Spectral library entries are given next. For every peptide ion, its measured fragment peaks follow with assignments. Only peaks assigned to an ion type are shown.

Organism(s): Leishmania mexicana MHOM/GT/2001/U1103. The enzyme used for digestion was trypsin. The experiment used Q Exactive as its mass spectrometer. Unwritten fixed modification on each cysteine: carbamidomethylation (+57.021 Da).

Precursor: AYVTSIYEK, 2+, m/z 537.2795
    [84.0453]=1 <imm(E-H2O)>
    [84.0816]=8 <imm(K-NH3)>
    [86.0974]=16 <imm(L/I)>
    [129.1029]=10 <y1-H2O>
    [130.0866]=2 <y1-NH3>
    [136.0761]=100 <imm(Y)>
    [147.1133]=9 <y1>
    [173.1293]=7 <int VT-CO>
    [183.1139]=3 <int VT-H2O>
    [201.1240]=10 <int VT>
    [207.1135]=83 <a2>
    [235.1083]=33 <b2>
    [258.1451]=6 <y2-H2O>
    [276.1563]=9 <y2>
    [284.1612]=7 <int TSI-H2O>
    [293.1136]=4 <int YE>
    [302.1719]=5 <int TSI>
    [364.1876]=2 <int YVT>
    [439.2197]=20 <y3>
    [552.3049]=4 <y4>
    [639.3354]=8 <y5>
    [740.3822]=21 <y6>
    [839.4492]=14 <y7>
Conf.: 0.99

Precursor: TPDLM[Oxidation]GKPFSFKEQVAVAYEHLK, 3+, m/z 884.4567
    [199.1078]=8 <b2>
    [201.1234]=14 <int DL-CO>
    [213.0870]=43 <int PD>
    [228.1334]=11 <int QV>
    [229.1186]=6 <int DL>
    [242.1502]=3 <int AVA>
    [251.1501]=27 <int HL>
    [258.1089]=3 <int EQ>
    [260.1966]=6 <y2>
    [267.1083]=7 <int EH>
    [296.1238]=3 <b3-H2O>
    [314.1346]=67 <b3>
    [326.1728]=6 <int PDL>
    [397.2592]=30 <y3>
    [399.2246]=6 <a4>
    [427.2216]=24 <b4>
    [473.2093]=10 <int PDLM[Oxidation]>
    [501.2097]=3 <int AYEH>
    [526.2943]=6 <y4>
    [631.2849]=7 <b6>
    [689.3581]=24 <y5>
    [759.3709]=7 <b7>
    [760.3970]=70 <y6>
    [859.4758]=47 <y7>
    [930.5045]=100 <y8>
    [946.9951]=34 <y16(2+)>
    [1029.5612]=54 <y9>
    [1140.5975]=30 <y10-NH3>
    [1157.6243]=16 <y10>
    [1268.6683]=14 <y11-H2O>
    [1286.6732]=19 <y11>
    [1287.6801]=26 <y11 13C>
Conf.: 0.99

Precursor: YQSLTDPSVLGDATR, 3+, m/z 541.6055
    [136.0761]=49 <imm(Y)>
    [158.0921]=1 <y1-NH3>
    [167.0817]=8 <int PS-H2O>
    [173.1288]=10 <int SL-CO>
    [175.1191]=22 <y1>
    [185.0920]=5 <int PS>
    [201.1235]=9 <int SL>
    [223.1069]=2 <y4-NH3(2+)>
    [259.1405]=5 <y2-NH3>
    [275.1022]=3 <b2-NH3>
    [284.1618]=4 <int PSV>
    [292.1304]=24 <b2>
    [330.1791]=2 <y3-NH3>
    [347.2047]=41 <y3>
    [361.1525]=8 <b3-H2O>
    [379.1604]=7 <b3>
    [399.1911]=1 <int DPSV>
    [417.2015]=6 <int SLTD>
    [462.2336]=14 <y4>
    [474.2317]=4 <b4-H2O>
    [519.2533]=100 <y5>
    [575.2840]=2 <b5-H2O>
    [615.3073]=1 <y6-NH3>
    [632.3383]=72 <y6>
    [690.3075]=4 <b6-H2O>
    [708.3203]=13 <b6>
    [731.4028]=16 <y7>
    [818.4391]=9 <y8>
    [874.3890]=7 <b8-H2O>
    [892.4084]=1 <b8>
    [915.4908]=7 <y9>
Conf.: 0.99

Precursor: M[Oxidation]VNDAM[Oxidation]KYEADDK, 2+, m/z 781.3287
    [129.1025]=37 <y1-H2O>
    [130.0865]=11 <y1-NH3>
    [136.0764]=7 <imm(Y)>
    [147.1129]=31 <y1>
    [183.1129]=9 <b2-CH4SO>
    [219.1163]=100 <a2>
    [230.0774]=2 <int ND>
    [247.1114]=25 <b2>
    [262.1399]=87 <y2>
    [276.1378]=2 <int M[Oxidation]K>
    [297.1561]=7 <b3-CH4SO>
    [301.1118]=9 <int NDA>
    [361.1530]=5 <b3>
    [377.1671]=21 <y3>
    [412.1842]=5 <b4-CH4SO>
    [448.1469]=2 <int NDAM[Oxidation]>
    [448.2048]=33 <y4>
    [476.1771]=9 <b4>
    [559.2343]=2 <y5-H2O>
    [577.2457]=20 <y5>
    [740.3154]=44 <y6>
    [749.3340]=31 <precursor-CH4SO(2+)>
    [868.4019]=22 <y7>
    [1015.4487]=5 <y8>
    [1022.4861]=16 <y9-CH4SO>
    [1086.4789]=12 <y9>
    [1137.5015]=11 <y10-CH4SO>
    [1201.4921]=8 <y10>
    [1236.5231]=5 <b11-CH4SO>
    [1251.5461]=31 <y11-CH4SO>
    [1315.5636]=15 <y11>
Conf.: 0.99